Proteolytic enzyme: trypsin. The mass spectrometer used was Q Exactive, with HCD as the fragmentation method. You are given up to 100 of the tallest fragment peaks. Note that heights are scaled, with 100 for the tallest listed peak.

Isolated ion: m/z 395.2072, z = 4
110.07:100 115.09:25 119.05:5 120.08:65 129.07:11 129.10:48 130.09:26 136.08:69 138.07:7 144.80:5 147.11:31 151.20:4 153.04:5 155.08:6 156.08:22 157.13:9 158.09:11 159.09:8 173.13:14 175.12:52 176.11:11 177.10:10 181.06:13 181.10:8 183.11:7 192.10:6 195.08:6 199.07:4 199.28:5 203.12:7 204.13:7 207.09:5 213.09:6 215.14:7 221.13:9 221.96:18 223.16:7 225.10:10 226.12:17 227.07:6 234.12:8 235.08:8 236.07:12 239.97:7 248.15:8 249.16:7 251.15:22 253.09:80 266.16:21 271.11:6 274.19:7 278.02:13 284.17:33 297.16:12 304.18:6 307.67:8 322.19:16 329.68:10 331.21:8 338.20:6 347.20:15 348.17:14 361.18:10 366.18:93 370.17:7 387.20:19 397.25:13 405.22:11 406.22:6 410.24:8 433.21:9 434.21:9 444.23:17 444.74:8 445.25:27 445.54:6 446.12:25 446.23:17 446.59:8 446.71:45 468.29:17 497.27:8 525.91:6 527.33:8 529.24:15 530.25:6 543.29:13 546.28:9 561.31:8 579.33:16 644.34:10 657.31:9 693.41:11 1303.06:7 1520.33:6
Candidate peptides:
* IDHIYQDPQALHK	0.98
Modifications: none; Elemental formula: C71H108N20O21; Mass error: -0.1 ppm; Intensity explained: 37%; Bond coverage: 6 of 12; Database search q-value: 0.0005; Observed mass: 1576.800 Da
Ions assigned:
110.07: Imm-H
129.10: y1-H2O
130.09: y1-NH3
136.08: Imm-Y
147.11: y1
266.16: y2-H2O
284.17: y2
297.16: int PQA
322.19: int ALH
347.20: y6 2+
348.17: b3-H2O
366.18: b3
397.25: y3
410.24: int PQAL
468.29: y4
529.24: int DHIY
579.33: y5-NH3
693.41: y6